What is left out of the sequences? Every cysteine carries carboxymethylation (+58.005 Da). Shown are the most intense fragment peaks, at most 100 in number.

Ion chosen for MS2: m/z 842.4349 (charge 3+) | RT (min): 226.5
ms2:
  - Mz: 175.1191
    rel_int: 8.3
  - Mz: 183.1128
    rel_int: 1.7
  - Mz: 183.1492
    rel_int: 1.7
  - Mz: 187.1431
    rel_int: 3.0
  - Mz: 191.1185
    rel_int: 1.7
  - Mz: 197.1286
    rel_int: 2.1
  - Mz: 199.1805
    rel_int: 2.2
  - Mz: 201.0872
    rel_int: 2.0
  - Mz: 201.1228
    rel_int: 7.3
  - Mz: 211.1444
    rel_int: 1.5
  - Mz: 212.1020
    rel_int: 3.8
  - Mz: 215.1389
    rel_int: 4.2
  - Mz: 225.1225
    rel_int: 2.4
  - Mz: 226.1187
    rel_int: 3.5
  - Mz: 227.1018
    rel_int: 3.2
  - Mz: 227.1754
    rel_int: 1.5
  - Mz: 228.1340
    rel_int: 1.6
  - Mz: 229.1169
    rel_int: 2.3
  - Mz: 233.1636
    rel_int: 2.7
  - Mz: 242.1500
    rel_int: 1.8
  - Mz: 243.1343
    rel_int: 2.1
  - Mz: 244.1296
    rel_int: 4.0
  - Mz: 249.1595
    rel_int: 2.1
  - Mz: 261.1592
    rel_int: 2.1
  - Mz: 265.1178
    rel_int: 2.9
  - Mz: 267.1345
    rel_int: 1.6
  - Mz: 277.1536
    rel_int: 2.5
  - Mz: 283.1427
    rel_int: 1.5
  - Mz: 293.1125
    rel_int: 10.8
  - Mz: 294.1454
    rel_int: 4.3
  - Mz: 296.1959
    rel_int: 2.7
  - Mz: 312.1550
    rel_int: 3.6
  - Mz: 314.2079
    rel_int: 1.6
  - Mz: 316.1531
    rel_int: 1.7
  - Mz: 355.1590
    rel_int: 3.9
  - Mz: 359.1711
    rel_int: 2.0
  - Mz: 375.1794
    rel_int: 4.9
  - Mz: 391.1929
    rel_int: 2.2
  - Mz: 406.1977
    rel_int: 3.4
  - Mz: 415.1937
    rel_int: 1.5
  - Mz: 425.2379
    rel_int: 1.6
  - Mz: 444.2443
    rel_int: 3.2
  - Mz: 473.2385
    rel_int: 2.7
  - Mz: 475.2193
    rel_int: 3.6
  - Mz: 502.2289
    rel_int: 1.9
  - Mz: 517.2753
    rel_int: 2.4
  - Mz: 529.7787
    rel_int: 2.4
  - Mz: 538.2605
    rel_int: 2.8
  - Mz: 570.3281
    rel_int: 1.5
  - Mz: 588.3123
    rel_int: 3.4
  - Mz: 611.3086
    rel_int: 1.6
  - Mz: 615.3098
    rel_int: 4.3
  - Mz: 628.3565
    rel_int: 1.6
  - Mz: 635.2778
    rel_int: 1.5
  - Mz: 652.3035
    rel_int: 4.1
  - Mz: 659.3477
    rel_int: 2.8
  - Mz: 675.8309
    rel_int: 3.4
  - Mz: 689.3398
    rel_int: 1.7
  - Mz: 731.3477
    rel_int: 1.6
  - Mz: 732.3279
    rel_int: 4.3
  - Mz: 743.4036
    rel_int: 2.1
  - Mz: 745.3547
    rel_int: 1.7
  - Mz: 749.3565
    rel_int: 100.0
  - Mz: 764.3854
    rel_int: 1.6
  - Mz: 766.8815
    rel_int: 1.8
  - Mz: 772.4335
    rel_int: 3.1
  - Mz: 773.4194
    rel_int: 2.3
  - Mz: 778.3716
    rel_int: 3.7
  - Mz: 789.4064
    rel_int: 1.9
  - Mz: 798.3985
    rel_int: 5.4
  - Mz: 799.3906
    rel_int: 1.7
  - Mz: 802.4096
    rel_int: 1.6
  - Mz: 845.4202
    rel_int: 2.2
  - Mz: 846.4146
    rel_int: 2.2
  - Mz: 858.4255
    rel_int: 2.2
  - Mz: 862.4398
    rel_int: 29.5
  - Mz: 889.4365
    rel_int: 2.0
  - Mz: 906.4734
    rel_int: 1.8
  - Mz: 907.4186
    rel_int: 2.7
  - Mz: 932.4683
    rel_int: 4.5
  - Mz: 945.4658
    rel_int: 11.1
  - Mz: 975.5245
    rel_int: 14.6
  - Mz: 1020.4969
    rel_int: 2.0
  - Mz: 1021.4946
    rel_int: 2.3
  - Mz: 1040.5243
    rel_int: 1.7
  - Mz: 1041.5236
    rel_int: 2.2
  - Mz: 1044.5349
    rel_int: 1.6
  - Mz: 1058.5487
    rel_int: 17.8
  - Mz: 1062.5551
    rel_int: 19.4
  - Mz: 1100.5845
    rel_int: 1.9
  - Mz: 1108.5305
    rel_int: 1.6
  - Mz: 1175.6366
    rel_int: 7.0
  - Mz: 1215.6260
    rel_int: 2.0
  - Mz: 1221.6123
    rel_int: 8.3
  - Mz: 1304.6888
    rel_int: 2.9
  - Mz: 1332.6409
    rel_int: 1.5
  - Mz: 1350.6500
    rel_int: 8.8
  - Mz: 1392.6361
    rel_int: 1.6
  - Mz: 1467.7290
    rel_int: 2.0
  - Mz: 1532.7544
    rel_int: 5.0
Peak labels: 749.3565: y6, 862.4398: y7, 1062.5551: y9, 1058.5487: b9, 975.5245: y8, 945.4658: b8, 293.1125: int. YE, 1350.6500: b11, 175.1191: y1, 1221.6123: b10, 201.1228: b2, 1175.6366: y10, 798.3985: b7, 1532.7544: b13-H2O, 375.1794: y6++, 615.3098: int. PEQFL, 732.3279: y6-NH3, 215.1389: int. EL-CO, 652.3035: y5, 244.1296: int. DK, 355.1590: int. PEQ, 212.1020: int. PN, 778.3716: int. PEQFLY, 675.8309: b11++, 406.1977: int. LYE, 227.1018: int. PE, 444.2443: b4, 1304.6888: y11, 265.1178: int. YE-CO, 538.2605: y4, 233.1636: int. FL-CO, 473.2385: b8++, 296.1959: int. LSL-H2O, 277.1536: int. LY, 225.1225: int. EL-H2O, 529.7787: b9++, 229.1169: int. LD, 391.1929: y3, 1041.5236: y17++, 199.1805: int. LI-CO, 845.4202: y7-NH3, 243.1343: int. EL, 261.1592: int. FL, 249.1595: int. LY-CO, 359.1711: int. PNF, 502.2289: int. PEQF, 766.8815: b13-H2O++, 183.1128: b2-H2O, 316.1531: b3, 183.1492: int. IP-CO, 314.2079: int. LSL, 611.3086: b10++, 731.3477: y6-H2O, 211.1444: int. IP, 635.2778: y5-NH3, 227.1754: int. LI, 1332.6409: b11-H2O
Proposed sequence: SLDKPEQFLYELSLIPNFSER [0.99]
Formula: C116H177N27O36 | Calculated monoisotopic mass: 2524.2850 Da | Matched intensity: 79% | Neutral mass: 2524.283 Da | Stretches of unproven order: S1-L2, P5-Q7, S19-E20

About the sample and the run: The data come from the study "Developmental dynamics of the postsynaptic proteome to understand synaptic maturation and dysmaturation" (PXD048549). Organisms in this study: Callithrix jacchus and Mus musculus. Postsynaptic density purified by differential and sucrose gradient centrifugation; reduction, carboxymethylation, desalting, trypsin digestion; nano-LC C18 250 min gradient on Q Exactive HF-X, positive mode, top-10 data-dependent acquisition, label-free quantification. Experimental condition: health: normal; time: adult; extract: postsynaptic density fraction. The protein sample was treated with trypsin for digestion. Spectra from Q Exactive HF-X, fragmentation method HCD.